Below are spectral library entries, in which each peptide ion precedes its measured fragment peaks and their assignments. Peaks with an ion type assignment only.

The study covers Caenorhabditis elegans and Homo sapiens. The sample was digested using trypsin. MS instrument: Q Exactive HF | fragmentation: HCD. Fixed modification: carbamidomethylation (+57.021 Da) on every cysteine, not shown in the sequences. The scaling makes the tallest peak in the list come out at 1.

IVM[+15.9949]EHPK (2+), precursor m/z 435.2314
86.097;1.00(imm L/I)  72.081;0.43(imm V)  185.165;0.40(a2+)  110.072;0.35(imm H)  129.103;0.29(y1-H2O+)  84.081;0.25(imm K-NH3)
147.113;0.24(y1+)  244.166;0.19(y2+)  84.045;0.19(imm E-H2O)  70.066;0.17(imm P)  130.087;0.16(y1-NH3+)  657.304;0.13(y5+)
593.305;0.11(y5-CH4SO+)  102.056;0.09(imm E)  414.145;0.08(int(M[+15.9949]EH))  213.159;0.07(b2+)  756.371;0.07(y6+)  692.374;0.05(y6-CH4SO+)
226.155;0.05(y2-H2O+)  381.224;0.05(y3+)  378.691;0.05(y6++)  510.268;0.04(y4+)
Reliability: 99%

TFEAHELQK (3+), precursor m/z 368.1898
129.102;1.00(y1-H2O+)  84.081;0.95(imm K-NH3)  86.097;0.92(imm L/I)  120.081;0.85(imm F)  147.113;0.72(y1+)  130.087;0.58(y1-NH3+)
221.128;0.58(a2+)  84.045;0.51(imm E-H2O)  110.072;0.47(imm H)  101.071;0.33(imm Q)  249.124;0.23(b2+)  338.146;0.22(int(EAH))
418.718;0.17(y7-H2O++)  102.055;0.15(imm E)  327.683;0.14(y5++)  388.254;0.11(y3+)  320.136;0.11(int(EAH-H2O))  258.146;0.10(y2-NH3+)
725.394;0.09(y6+)  517.300;0.08(y4+)  363.201;0.06(y6++)  101.108;0.06(imm K)  275.169;0.06(y2+)
Reliability: 99%

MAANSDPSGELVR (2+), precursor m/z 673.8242
757.421;1.00(y7+)  203.085;0.36(b2+)  175.090;0.31(a2+)  175.118;0.18(y1+)  274.122;0.17(b3+)  959.480;0.16(y9+)
104.053;0.15(imm M)  1073.524;0.13(y10+)  872.448;0.12(y8+)  186.088;0.12(int(AN))  1144.559;0.11(y11+)  379.213;0.09(y7++)
202.082;0.06(int(NS))  660.371;0.05(y6+)  257.124;0.05(int(AAN))  143.081;0.04(int(AA))  387.268;0.04(y3+)  573.333;0.04(y5+)
158.092;0.04(y1-NH3+)  1215.587;0.03(y12+)  274.186;0.03(y2+)  115.087;0.03(int(AA-CO))  273.119;0.03(int(ANS))  1127.524;0.03(y11-NH3+)
739.403;0.03(y7-H2O+)  484.241;0.03(int(PSGEL))
Reliability: 99%